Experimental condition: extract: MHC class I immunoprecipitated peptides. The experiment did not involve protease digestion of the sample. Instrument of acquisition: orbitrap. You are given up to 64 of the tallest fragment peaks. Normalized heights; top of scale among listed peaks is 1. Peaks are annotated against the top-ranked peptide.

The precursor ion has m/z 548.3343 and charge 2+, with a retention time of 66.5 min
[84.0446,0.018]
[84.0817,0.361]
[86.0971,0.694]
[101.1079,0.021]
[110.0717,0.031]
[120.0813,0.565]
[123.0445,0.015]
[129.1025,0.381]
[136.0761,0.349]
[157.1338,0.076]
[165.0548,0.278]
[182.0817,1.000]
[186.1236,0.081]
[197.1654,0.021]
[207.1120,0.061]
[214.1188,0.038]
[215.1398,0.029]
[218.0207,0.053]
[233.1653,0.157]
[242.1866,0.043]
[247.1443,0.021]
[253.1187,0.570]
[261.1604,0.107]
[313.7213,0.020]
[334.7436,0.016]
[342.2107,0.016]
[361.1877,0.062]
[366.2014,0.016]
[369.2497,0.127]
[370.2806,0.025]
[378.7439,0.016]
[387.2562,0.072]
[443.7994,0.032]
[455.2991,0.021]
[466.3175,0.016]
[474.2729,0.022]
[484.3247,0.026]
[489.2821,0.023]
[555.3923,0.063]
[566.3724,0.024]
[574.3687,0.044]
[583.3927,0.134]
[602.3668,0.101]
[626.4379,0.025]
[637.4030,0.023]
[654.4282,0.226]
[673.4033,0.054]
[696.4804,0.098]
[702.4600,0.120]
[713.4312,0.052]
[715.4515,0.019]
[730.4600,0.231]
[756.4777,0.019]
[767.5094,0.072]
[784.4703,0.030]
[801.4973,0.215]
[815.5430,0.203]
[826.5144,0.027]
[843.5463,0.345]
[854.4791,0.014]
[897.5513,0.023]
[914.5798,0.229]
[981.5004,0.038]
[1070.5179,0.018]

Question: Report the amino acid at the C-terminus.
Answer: Residue: tyrosine (Y).

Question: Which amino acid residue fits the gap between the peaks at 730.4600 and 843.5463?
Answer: A residue mass of 113.0841, that of leucine or isoleucine (L/I), matches the observed gap of 113.0863.

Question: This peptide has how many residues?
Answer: The peptide is 9 residues long.

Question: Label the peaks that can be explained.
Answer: 182.08: y(1), 253.12: y(2), 366.20: y(3), 854.48: y(7), 242.19: b(2), 370.28: b(3), 484.32: b(4), 583.39: b(5), 730.46: b(6), 843.55: b(7), 914.58: b(8), 466.32: b(4)-H2O, 566.37: b(5)-NH3, 713.43: b(6)-NH3, 826.51: b(7)-NH3, 897.55: b(8)-NH3, 101.11: a(1), 186.12: internal NV-CO, 214.12: internal NV, 233.17: internal FL-CO, 247.14: internal VF, 261.16: internal FL, 361.19: internal NVF, 455.30: internal LKNV, 474.27: internal NVFL, 489.28: internal KNVF, 84.08: immonium K-NH3, 86.10: immonium L/I, 120.08: immonium F, 136.08: immonium Y

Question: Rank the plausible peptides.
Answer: KLKNVFLAY
Conf.: 99%

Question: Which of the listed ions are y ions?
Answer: y1, y2, y3 and y7.

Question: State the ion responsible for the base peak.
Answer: For m/z 182.0817, the assignment is y(1): the last residue (Y), charge 1+.

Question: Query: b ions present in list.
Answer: b2, b3, b4, b5, b6, b7 and b8.